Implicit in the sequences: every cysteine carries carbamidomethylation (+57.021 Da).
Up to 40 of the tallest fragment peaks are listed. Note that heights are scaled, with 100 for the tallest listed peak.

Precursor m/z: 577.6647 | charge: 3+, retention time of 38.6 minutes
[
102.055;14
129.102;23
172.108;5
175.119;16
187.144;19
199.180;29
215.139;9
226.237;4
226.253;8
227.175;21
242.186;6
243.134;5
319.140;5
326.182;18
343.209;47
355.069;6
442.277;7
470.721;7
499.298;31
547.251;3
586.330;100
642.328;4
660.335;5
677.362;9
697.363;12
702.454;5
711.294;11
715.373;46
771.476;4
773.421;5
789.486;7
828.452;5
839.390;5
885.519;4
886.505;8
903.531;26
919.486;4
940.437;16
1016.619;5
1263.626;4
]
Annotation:
Imm-E: 102.055
y3²⁺: 172.108
y1: 175.119
a2: 199.180
int. LE-CO: 215.139
b2: 227.175
int. IK: 242.186
int. LE: 243.134
y3-NH3: 326.182
y3: 343.209
y4: 442.277
y5: 499.298
y6: 586.330
y7-H2O: 697.363
b6: 702.454
y7: 715.373
b7-H2O: 771.476
b7: 789.486
y8: 828.452
b8-H2O: 885.519
b8-NH3: 886.505
b8: 903.531
b9: 1016.619
y12: 1263.626
Top hit: LLIKYASNLESGVPAR (confidence 99%)
Formula: C78H131N21O23
Monoisotopic mass: 1729.9727 Da
Precursor error: -0.2 ppm
Cleavages seen: 11 of 15
Neutral mass: 1729.972 Da
Order not shown by the fragments: I3-K4, Y5-A6, P14-A15

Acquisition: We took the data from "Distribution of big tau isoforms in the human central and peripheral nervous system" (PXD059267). The sample was prepared from Homo sapiens. Digest: trypsin. Measured on Orbitrap Exploris 480 (HCD).